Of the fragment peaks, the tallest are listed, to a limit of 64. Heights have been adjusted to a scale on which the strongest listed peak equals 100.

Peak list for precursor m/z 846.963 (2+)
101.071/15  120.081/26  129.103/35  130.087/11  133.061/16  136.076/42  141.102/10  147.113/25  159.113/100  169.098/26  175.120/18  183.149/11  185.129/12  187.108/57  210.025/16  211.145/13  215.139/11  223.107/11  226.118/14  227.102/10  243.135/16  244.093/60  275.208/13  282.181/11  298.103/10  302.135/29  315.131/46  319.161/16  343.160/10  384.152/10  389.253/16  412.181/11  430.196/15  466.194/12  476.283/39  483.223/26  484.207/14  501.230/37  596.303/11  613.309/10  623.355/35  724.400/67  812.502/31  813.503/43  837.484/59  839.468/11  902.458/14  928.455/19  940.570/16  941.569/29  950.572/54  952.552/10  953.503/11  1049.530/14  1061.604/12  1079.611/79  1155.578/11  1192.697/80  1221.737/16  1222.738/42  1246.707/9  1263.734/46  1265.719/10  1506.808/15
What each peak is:
147.113 y(1) +K
275.208 y(2) +K
389.253 y(3) +N
476.283 y(4) +S
623.355 y(5) +F
724.400 y(6) +T
837.484 y(7) +L
950.572 y(8) +L
1079.611 y(9) +E
1192.697 y(10) +L
1263.734 y(11) +A
1506.808 y(13) +DQ
187.108 b(2) +SV
302.135 b(3) +D
430.196 b(4) +Q
501.230 b(5) +A
129.103 y(1)-H2O
130.087 y(1)-NH3
1061.604 y(9)-H2O
1246.707 y(11)-NH3
169.098 b(2)-H2O
412.181 b(4)-H2O
483.223 b(5)-H2O
484.207 b(5)-NH3
596.303 b(6)-H2O
159.113 a(2)
185.129 internal-AL
215.139 internal-LT
243.135 internal-LE
244.093 internal-DQ
315.131 internal-DQA
343.160 internal-VDQ
101.071 Imm-Q
120.081 Imm-F
Possible identities:
1. SVDQALELLTFSNKK, probability 0.99
Mods: none; Theoretical neutral mass: 1691.9094 Da; Cleavages seen: 13 of 14; Protein: Large ribosomal subunit protein uL22 (rplV, Q9KNY9); Residues: 28-42; Taxon: Vibrio cholerae

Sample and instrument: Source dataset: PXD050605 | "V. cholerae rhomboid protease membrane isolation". Species: Vibrio cholerae O1 biovar El Tor str. N16961. Cleaved with trypsin. Data acquired on Orbitrap Fusion Lumos.